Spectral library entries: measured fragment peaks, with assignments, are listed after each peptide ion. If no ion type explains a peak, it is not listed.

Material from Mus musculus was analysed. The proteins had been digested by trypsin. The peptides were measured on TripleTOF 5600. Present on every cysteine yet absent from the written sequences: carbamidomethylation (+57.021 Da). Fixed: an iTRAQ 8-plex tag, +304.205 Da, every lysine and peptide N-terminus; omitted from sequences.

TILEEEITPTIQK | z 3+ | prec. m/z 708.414
- 181.095=0.101 [TP-H2O internal]
- 199.106=0.207 [TP internal]
- 215.139=0.169 [IT internal]
- 259.092=0.187 [EE internal]
- 388.253=0.232 [y4-H2O^2]
- 406.258=0.460 [b1]
- 451.310=0.430 [y1]
- 501.327=0.189 [b2-H2O]
- 519.338=0.536 [b2]
- 561.366=0.109 [y2-H2O]
- 562.360=0.288 [y2-NH3]
- 579.372=0.283 [y2]
- 604.426=0.103 [a3]
- 614.410=0.086 [b3-H2O]
- 632.427=0.625 [b3]
- 692.470=0.185 [y3]
- 761.469=0.629 [b4]
- 890.521=0.615 [b5]
- 890.562=0.417 [y5]
- 991.601=0.138 [y6]
- 1019.547=1.000 [b6]
- 1132.640=0.097 [b7]
- 1233.692=0.084 [b8]
Match confidence: 99%

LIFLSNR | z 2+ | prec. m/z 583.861
- 175.120=0.106 [y1]
- 272.134=0.043 [y2-NH3]
- 305.208=0.105 [tag ion]
- 359.166=0.039 [y3-NH3]
- 376.191=0.041 [y3]
- 390.296=0.045 [a1]
- 418.293=0.258 [b1]
- 531.385=0.080 [b2]
- 636.343=0.110 [y5]
- 678.440=0.091 [b3]
- 749.440=0.191 [y6]
- 1166.717=1.000 [prec]
Match confidence: 95%

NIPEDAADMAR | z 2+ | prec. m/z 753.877
- 158.092=0.025 [y1-NH3]
- 175.119=0.103 [y1]
- 229.130=0.033 [y2-NH3]
- 246.157=0.018 [y2]
- 258.109=0.019 [DAA internal]
- 305.212=0.026 [tag ion]
- 342.129=0.057 [PED internal]
- 360.172=0.024 [y3-NH3]
- 377.197=0.340 [y3]
- 391.259=0.038 [a1]
- 413.167=0.031 [PEDA internal]
- 419.253=0.586 [b1]
- 475.198=0.018 [y4-NH3]
- 484.201=0.022 [PEDAA internal]
- 492.223=0.023 [y4]
- 504.345=0.158 [a2]
- 532.340=0.281 [b2]
- 563.259=0.018 [y5]
- 599.234=0.064 [PEDAAD internal]
- 634.299=0.334 [y6]
- 744.878=0.016 [prec-H2O^2]
- 745.363=0.049 [prec-NH3^2]
- 749.327=0.076 [y7]
- 873.466=0.088 [b5]
- 878.369=0.031 [y8]
- 944.504=0.016 [b6]
- 958.383=0.022 [y9-NH3]
- 975.421=0.818 [y9]
- 1088.511=0.170 [y10]
- 1130.557=0.092 [b8]
- 1506.752=1.000 [prec]
Match confidence: 99%

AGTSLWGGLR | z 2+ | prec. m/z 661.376
- 158.091=0.022 [y1-NH3]
- 159.092=0.031 [imm W]
- 175.120=0.086 [y1]
- 301.130=0.020 [WGG internal]
- 305.213=0.050 [tag ion]
- 376.250=0.130 [b1]
- 385.224=0.035 [y4-NH3]
- 402.244=0.051 [y4]
- 433.270=0.027 [b2]
- 571.302=0.040 [y5-NH3]
- 588.322=0.037 [y5]
- 603.339=0.018 [b4-H2O]
- 621.354=0.031 [b4]
- 701.414=0.028 [y6]
- 734.436=0.031 [b5]
- 788.432=0.028 [y7]
- 889.493=0.032 [y8]
- 946.521=0.205 [y9]
- 1034.555=0.044 [b8]
- 1147.653=0.019 [b9]
- 1321.753=1.000 [prec]
Match confidence: 99%

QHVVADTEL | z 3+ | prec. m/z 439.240
- 102.055=0.083 [imm E]
- 110.071=0.636 [imm H]
- 132.101=0.227 [y1]
- 243.135=0.092 [y2-H2O]
- 384.737=0.079 [b4^2]
- 420.263=0.037 [b5^2]
- 433.268=1.000 [b1]
- 542.333=0.109 [a2]
- 570.330=0.436 [b2]
- 641.389=0.044 [a3]
- 669.393=0.361 [b3]
- 740.471=0.043 [a4]
- 768.458=0.039 [b4]
- 954.520=0.074 [b6]
Match confidence: 99%